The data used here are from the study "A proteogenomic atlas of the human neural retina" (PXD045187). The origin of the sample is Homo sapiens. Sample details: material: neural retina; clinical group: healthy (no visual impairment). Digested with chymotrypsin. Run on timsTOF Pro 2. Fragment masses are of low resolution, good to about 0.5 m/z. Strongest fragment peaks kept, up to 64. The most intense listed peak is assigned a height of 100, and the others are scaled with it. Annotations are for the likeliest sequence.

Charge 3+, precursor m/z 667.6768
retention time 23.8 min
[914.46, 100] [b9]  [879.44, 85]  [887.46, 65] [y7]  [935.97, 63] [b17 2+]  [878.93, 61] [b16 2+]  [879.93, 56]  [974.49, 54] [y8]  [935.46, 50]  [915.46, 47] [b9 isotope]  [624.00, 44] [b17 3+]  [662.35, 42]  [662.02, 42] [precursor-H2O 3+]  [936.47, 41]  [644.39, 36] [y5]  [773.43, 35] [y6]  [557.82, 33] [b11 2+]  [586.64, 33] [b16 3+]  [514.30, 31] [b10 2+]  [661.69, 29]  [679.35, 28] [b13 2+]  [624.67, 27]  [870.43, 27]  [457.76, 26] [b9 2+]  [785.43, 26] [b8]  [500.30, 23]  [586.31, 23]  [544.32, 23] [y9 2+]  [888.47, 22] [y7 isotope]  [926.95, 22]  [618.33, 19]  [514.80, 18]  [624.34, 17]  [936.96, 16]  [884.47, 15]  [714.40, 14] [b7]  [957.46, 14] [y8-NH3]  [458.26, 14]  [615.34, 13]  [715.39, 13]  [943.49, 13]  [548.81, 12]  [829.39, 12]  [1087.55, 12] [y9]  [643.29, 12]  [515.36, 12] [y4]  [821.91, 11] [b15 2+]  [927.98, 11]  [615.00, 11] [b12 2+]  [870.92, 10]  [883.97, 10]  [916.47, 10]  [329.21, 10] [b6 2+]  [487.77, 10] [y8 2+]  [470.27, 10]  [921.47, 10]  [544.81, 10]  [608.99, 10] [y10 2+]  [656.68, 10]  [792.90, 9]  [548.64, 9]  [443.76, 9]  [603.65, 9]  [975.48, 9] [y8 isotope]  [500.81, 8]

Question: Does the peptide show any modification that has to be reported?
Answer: No reportable modification.

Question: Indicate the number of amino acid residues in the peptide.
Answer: The peptide has 18 residues.

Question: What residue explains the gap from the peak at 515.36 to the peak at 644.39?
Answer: Subtraction gives 129.03, which matches the residue mass of glutamate (E) (129.04).

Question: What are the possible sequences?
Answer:
1. KAVTEQGAELSNEERNLL, probability 0.99

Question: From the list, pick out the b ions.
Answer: b6, b7, b8, b9, b10, b11, b12, b13, b15, b16 and b17.

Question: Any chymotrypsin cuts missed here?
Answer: Missed after L10 and L17; count 2.

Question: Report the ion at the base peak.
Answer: The ion at m/z 914.46 is b9, corresponding to the first 9 residues (KAVTEQGAE), charge 1+.

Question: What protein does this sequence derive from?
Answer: 14-3-3 protein theta (YWHAQ, P27348), residues 27 to 44.